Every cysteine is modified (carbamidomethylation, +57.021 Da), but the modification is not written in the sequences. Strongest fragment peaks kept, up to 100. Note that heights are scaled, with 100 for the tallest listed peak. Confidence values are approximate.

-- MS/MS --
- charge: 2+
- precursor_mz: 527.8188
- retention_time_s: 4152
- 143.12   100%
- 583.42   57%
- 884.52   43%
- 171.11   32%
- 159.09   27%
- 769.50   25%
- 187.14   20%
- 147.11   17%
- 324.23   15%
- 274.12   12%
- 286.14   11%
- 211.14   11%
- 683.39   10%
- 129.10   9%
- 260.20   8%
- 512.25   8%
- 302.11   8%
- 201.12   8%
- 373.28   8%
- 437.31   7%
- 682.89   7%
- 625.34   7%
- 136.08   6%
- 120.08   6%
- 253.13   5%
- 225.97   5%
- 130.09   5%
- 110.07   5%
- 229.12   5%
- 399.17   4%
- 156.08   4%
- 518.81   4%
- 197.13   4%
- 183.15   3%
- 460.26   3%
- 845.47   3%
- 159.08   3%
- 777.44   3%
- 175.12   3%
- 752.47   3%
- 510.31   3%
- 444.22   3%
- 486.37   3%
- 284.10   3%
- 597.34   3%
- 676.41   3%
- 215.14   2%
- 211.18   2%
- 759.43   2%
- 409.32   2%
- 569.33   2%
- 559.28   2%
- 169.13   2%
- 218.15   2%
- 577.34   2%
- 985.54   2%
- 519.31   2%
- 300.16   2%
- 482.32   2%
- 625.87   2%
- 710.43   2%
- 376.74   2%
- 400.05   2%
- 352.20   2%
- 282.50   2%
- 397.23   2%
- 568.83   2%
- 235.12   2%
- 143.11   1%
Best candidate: GLDWPLIIK [0.99]
Formula: C52H83N11O12; Monoisotopic mass: 1053.6223 Da; Mass error: +0.7 ppm; Neutral mass: 1053.623 Da
Ion assignments:
  129.10 y(1)-18
  130.09 y(1)-17
  143.12 a(2)
  147.11 y(1)
  159.09 immonium W
  171.11 b(2)
  183.15 int. PL-28
  201.12 int. LD-28
  211.14 int. PL
  229.12 int. LD
  260.20 y(2)
  274.12 int. DW-28
  286.14 b(3)
  302.11 int. DW
  324.23 int. PLI
  373.28 y(3)
  376.74 y(6)-17(2+)
  397.23 int. WPL
  399.17 int. DWP
  437.31 int. PLII
  486.37 y(4)
  510.31 int. WPLI
  512.25 int. LDWP
  518.81 precursor-18(2+)
  519.31 precursor-17(2+)
  583.42 y(5)
  752.47 y(6)-17
  769.50 y(6)
  777.44 b(7)-18
  884.52 y(7)

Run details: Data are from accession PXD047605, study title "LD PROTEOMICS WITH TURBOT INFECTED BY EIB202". The sample was prepared from Scophthalmus maximus. Sample details: material: liver lipid droplets; time: 48 hours post-injection; treatment: PBS injection (control). Proteolysis was carried out with trypsin. Mass spectrometer: Q Exactive HF. Fragmentation method: HCD.